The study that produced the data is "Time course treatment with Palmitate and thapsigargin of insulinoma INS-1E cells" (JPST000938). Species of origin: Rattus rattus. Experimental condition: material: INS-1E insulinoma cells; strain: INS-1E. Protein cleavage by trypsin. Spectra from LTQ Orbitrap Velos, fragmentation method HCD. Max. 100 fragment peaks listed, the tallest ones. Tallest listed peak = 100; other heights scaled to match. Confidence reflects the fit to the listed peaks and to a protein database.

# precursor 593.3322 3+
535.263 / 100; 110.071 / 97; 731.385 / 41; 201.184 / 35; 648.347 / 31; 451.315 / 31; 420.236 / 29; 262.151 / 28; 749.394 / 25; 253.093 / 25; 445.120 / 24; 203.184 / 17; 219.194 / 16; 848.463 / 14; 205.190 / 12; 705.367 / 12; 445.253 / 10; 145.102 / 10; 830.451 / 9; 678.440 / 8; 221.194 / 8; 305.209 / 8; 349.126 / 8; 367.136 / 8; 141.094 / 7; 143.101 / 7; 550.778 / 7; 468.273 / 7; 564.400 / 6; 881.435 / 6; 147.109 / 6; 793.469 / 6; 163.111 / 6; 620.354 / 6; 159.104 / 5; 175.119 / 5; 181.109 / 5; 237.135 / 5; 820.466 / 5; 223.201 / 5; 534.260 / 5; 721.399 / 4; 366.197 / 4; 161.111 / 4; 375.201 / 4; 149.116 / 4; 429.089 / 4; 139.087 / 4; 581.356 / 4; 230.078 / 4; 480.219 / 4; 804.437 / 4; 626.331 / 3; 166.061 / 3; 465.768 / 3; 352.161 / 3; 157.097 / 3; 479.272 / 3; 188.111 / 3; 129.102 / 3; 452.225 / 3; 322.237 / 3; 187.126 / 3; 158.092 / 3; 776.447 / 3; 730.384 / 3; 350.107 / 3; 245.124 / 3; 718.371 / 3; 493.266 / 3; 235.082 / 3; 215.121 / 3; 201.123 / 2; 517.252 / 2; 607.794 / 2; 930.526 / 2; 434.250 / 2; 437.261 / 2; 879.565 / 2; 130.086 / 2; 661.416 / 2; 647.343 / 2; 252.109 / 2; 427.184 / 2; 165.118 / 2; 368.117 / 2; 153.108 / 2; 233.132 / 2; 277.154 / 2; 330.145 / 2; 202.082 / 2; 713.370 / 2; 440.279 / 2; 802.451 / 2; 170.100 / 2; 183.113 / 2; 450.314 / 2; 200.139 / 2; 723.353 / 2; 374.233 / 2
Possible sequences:
  (+304.21)-DDITVHDNIK(+304.21) (0.99)
PTMs: an iTRAQ 8-plex tag on the N-terminus and an iTRAQ 8-plex tag on K10
Elemental formula: C63[13C]14H128N20[15N]2O25
Explained intensity: 58%
Cleavages seen: 9 of 9
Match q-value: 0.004
Residues the ladder does not order: none
Annotated peaks: 451.315 y1, 564.400 y2, 678.440 y3, 793.469 y4, 930.526 y5, 465.768 y5++, 420.236 b1, 535.263 b2, 648.347 b3, 749.394 b4, 848.463 b5, 493.266 b6++, 550.778 b7++, 607.794 b8++, 661.416 y3-NH3, 776.447 y4-NH3, 517.252 b2-H2O, 731.385 b4-H2O, 830.451 b5-H2O, 620.354 a3, 721.399 a4, 820.466 a5, 183.113 int TV-H2O, 201.123 int TV, 202.082 int DN-CO, 230.078 int DN, 237.135 int VH, 253.093 int HD, 352.161 int VHD, 367.136 int HDN, 480.219 int HDNI, 110.071 immonium H, 305.209 cleaved tag